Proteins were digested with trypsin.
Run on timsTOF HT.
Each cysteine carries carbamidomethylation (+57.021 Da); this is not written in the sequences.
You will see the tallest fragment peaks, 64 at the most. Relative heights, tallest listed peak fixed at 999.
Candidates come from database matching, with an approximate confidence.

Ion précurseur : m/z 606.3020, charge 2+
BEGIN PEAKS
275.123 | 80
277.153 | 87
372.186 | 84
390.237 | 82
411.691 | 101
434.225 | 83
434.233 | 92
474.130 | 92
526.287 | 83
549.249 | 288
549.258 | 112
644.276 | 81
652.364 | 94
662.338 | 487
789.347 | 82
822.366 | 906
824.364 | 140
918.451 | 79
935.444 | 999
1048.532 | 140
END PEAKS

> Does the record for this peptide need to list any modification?
Negative.

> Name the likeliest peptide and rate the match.
1. YLLCLDDTAK | near certain

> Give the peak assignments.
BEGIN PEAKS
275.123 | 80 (unknown)
277.153 | 87 (b2)
372.186 | 84 (unknown)
390.237 | 82 (b3)
411.691 | 101 (y7++)
434.225 | 83 (y4)
434.233 | 92 (unknown)
474.130 | 92 (unknown)
526.287 | 83 (unknown)
549.249 | 288 (y5)
549.258 | 112 (unknown)
644.276 | 81 (unknown)
652.364 | 94 (unknown)
662.338 | 487 (y6)
789.347 | 82 (unknown)
822.366 | 906 (y7)
824.364 | 140 (unknown)
918.451 | 79 (unknown)
935.444 | 999 (y8)
1048.532 | 140 (y9)
END PEAKS

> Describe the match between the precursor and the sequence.
Error in ppm: -0.8 (calculated m/z 606.3025).

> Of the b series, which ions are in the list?
b2 and b3.

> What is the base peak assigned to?
The ion y8 gives the peak at m/z 935.444; it corresponds to the last 8 residues (LCLDDTAK), charge 1+.